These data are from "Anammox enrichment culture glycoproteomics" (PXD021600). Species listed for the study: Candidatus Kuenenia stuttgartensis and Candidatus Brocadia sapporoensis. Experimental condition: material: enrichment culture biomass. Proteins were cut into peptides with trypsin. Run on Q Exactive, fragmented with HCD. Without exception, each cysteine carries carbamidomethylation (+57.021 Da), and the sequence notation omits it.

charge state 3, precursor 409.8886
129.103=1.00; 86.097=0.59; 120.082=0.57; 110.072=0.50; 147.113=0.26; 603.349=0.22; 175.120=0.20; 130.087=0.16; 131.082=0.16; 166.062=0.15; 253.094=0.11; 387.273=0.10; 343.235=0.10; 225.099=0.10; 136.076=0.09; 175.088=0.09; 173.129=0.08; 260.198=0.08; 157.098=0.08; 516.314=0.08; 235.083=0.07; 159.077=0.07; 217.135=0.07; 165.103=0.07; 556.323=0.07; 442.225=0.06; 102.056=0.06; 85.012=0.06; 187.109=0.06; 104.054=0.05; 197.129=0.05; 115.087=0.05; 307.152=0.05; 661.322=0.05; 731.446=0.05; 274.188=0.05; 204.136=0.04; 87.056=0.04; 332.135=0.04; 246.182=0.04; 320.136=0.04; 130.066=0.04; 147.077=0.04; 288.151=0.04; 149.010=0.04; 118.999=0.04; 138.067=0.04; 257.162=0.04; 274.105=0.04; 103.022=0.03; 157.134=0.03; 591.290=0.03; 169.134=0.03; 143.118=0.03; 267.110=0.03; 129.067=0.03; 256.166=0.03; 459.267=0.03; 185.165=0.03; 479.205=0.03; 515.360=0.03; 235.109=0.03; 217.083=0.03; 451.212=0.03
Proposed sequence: (fo)-HSPFKSELVR
Match probability: 0.80
Next best: HS(fo)PFKSELVR [0.05]
Precursor neutral mass: 1226.644 Da
Peak assignments (best match): imm. L/I 86.097 | imm. F 120.082 | imm. H 110.072 | y5 603.349 | y1 175.120 | b1 166.062 | b2 253.094 | y3 387.273 | a2 225.099 | y4 516.314 | b2-H2O 235.083 | imm. E 102.056 | y6 731.446 | y2 274.188 | b3-H2O 332.135 | a1 138.067 | y2-NH3 257.162 | b4-H2O 479.205 | internal SE 217.083